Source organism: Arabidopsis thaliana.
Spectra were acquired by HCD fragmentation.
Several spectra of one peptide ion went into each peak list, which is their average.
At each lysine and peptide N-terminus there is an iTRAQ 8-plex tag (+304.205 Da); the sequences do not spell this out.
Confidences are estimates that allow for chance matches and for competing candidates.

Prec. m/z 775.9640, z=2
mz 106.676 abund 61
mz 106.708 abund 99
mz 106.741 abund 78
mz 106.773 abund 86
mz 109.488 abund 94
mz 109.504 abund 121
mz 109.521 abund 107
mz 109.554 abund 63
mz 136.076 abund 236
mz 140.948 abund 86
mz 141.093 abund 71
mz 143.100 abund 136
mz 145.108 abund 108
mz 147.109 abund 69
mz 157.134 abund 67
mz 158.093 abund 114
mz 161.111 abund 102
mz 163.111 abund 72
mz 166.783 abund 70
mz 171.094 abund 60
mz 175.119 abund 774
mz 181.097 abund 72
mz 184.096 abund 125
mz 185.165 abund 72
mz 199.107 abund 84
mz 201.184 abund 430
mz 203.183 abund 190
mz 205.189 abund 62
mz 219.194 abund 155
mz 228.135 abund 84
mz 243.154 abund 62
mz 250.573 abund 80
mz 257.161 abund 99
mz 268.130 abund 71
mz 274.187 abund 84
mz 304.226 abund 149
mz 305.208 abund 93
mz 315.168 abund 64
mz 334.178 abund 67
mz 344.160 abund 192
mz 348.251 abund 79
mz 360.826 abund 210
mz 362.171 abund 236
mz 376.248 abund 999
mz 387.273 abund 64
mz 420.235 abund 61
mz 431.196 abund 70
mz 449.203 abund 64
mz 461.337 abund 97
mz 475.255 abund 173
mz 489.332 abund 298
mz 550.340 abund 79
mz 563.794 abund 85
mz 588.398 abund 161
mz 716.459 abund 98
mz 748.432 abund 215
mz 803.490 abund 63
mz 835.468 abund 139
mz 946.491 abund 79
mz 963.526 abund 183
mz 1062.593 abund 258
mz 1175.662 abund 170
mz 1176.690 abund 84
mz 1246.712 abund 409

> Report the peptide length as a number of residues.
Number of residues: 11.

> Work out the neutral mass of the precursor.
1549.913 Da [(m/z − 1.00728) × 2].

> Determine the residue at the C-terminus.
Arginine, symbol R.

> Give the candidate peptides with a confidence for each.
AIVQSPTYIVR
Conf.: 99%

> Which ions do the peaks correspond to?
376.248 [b1+]; 175.119 [y1+]; 489.332 [b2+]; 1062.593 [y9+]; 136.076 [immonium Y]; 362.171 [internal-PTY]; 748.432 [y6+]; 344.160 [internal-PTY-H2O]; 963.526 [y8+]; 475.255 [internal-PTYI]; 1175.662 [y10+]; 588.398 [b3+]; 835.468 [y7+]; 158.093 [y1-NH3+]; 257.161 [y2-NH3+]; 716.459 [b4+]; 461.337 [a2+]; 305.208 [cleaved tag]; 274.187 [y2+]; 199.107 [internal-PT]; 228.135 [internal-VQ]; 946.491 [y8-NH3+]; 550.340 [y4+]; 348.251 [a1+]; 181.097 [internal-PT-H2O]; 387.273 [y3+]; 449.203 [internal-SPTY]; 315.168 [internal-VQS]; 803.490 [b5+]

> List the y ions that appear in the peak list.
y1, y2, y3, y4, y6, y7, y8, y9 and y10.

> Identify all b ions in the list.
b1, b2, b3, b4 and b5.

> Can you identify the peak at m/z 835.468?
The signal at m/z 835.468 is annotated y7+: the last 7 residues (SPTYIVR), charge 1+.